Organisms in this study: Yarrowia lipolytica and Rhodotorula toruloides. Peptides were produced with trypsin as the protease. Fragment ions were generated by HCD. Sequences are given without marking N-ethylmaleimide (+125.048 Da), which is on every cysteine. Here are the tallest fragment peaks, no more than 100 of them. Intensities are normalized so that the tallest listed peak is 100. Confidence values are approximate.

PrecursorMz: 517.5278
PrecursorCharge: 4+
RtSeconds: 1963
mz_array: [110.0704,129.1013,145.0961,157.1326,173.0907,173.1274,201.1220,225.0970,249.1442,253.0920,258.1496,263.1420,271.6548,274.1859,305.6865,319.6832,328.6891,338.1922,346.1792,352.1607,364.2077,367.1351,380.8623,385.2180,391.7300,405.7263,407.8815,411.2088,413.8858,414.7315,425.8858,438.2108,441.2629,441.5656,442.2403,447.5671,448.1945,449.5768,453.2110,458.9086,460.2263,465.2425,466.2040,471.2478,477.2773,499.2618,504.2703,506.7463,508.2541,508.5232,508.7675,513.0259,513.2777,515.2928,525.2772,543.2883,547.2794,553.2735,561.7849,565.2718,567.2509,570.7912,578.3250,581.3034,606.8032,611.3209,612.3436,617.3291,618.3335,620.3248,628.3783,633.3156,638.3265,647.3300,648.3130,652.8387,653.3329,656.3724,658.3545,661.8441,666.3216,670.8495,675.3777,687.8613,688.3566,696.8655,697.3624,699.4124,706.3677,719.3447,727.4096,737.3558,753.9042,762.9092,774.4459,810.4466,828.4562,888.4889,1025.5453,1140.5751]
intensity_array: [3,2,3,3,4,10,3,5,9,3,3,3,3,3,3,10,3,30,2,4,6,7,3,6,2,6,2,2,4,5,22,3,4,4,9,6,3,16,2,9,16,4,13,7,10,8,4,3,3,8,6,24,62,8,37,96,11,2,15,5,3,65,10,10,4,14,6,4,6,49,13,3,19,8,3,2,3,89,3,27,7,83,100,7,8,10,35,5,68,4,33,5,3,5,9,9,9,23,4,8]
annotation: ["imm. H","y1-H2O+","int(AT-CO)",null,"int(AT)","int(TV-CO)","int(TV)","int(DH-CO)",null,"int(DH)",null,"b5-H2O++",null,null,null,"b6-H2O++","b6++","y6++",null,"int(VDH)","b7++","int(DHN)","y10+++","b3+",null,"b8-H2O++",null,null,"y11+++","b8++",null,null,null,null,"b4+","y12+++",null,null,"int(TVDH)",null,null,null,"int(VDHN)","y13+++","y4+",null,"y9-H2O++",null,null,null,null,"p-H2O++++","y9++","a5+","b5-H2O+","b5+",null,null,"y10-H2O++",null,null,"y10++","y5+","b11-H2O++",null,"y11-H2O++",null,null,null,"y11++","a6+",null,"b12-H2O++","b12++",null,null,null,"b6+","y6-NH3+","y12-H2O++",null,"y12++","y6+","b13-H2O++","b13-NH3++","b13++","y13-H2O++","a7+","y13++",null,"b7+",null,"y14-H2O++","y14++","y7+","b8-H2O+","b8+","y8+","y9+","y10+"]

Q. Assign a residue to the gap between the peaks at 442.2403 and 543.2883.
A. Difference 101.0480, in line with threonine (T) (residue mass 101.0477).

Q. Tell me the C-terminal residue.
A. K, that is, lysine.

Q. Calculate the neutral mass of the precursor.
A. 2066.082 Da, calculated as (m/z − 1.00728) × 4.

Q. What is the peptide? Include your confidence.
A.
#1 RLDGTLATVDHNVPTSSRK | firm

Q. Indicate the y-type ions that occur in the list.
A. y4, y5, y6, y7, y8, y9, y10, y11, y12, y13 and y14.